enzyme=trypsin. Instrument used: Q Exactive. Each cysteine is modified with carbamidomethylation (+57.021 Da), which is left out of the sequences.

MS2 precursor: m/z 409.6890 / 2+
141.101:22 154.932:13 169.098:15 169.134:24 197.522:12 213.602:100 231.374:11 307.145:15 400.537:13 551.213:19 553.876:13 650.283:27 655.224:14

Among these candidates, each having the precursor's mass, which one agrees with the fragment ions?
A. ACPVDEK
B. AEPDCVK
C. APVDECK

C (APVDECK). b and y ions that find a matching peak: 0 for A, 0 for B and 4 for C.

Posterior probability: 99%
Fragment matches: 141.101 a2 | 169.098 b2 | 307.145 y2 | 551.213 y4 | 650.283 y5